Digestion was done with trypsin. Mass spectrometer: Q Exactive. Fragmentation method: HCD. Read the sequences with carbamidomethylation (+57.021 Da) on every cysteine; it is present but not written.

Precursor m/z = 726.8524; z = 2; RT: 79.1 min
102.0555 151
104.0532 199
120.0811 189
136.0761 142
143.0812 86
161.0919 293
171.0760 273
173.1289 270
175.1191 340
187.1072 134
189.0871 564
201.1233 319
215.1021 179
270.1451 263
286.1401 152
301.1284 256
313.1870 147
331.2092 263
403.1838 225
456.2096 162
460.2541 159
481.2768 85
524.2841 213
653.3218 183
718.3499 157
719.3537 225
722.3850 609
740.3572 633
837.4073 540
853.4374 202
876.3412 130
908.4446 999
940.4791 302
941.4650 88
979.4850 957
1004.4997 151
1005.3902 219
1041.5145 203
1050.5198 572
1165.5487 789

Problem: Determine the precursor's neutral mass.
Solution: Take the m/z, subtract 1.00728, multiply what remains by 2, and you get 1451.690 Da.

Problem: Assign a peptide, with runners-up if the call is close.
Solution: TSVDAAADYVEGVR
Reliability: very strong, 99%

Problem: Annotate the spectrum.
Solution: 102.06 -> imm(E) | 136.08 -> imm(Y) | 143.08 -> internal AA | 161.09 -> a2 | 171.08 -> b2-H2O | 175.12 -> y1 | 187.11 -> internal SV | 189.09 -> b2 | 215.10 -> internal VD | 270.15 -> b3-H2O | 286.14 -> internal VDA | 331.21 -> y3 | 403.18 -> b4 | 456.21 -> b5-H2O | 460.25 -> y4 | 722.39 -> y6 | 837.41 -> y7 | 908.44 -> y8 | 979.49 -> y9 | 1050.52 -> y10 | 1165.55 -> y11

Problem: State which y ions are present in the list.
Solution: y1, y3, y4, y6, y7, y8, y9, y10 and y11.

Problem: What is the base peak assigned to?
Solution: m/z 908.4446 represents y8, namely the last 8 residues (ADYVEGVR), charge 1+.